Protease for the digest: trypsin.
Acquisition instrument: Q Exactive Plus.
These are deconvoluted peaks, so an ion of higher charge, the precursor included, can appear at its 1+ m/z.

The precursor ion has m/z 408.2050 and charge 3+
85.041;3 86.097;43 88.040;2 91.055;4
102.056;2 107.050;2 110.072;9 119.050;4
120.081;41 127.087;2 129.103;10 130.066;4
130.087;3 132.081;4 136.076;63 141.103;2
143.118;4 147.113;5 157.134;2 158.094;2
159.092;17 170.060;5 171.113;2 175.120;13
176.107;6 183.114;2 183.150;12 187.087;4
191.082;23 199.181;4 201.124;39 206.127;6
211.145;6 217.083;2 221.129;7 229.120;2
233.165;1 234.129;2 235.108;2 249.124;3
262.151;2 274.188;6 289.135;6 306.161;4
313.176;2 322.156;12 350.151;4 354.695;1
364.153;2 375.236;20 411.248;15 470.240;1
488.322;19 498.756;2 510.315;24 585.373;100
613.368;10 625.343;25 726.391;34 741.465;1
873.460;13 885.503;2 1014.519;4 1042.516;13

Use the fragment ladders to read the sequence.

Precursor m/z = 408.2050, charge = 3+, neutral mass = 1221.593 Da.

The y ladder begins at 19.018 (water plus a proton) and is read from the C-terminus:
y1 175.120: +156.102 = R
y2 274.188: +99.068 = V
y3 411.248: +137.060 = H
y4 510.315: +99.067 = V
y5 625.343: +115.028 = D
y6 726.391: +101.048 = T
y7 873.460: +147.069 = F
MH+ - last y ion: 349.14 = tentatively W + Y, order unknown

Together the steps give <gap 349.14>FTDVHVR, with each open stretch written as its mass.

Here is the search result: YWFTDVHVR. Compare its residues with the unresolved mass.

YW accounts for the 349.14 gap (calc. 349.143).
Whole peptide: calculated 1221.593 Da, measured 1221.593.

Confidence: firm
Peak labels: 136.076: immonium Y | 120.081: immonium F | 726.391: y6 | 625.343: y5 | 510.315: y4 | 159.092: immonium W | 411.248: y3 | 1042.516: y8-NH3 | 175.120: y1 | 873.460: y7 | 322.156: a2 | 110.072: immonium H | 221.129: int. FT-CO | 206.127: y3^2 | 274.188: y2 | 350.151: b2 | 249.124: int. FT | 88.040: immonium D | 364.153: int. FTD | 313.176: y5^2 | 217.083: int. TD | 158.094: y1-NH3 | 354.695: y6-H2O^2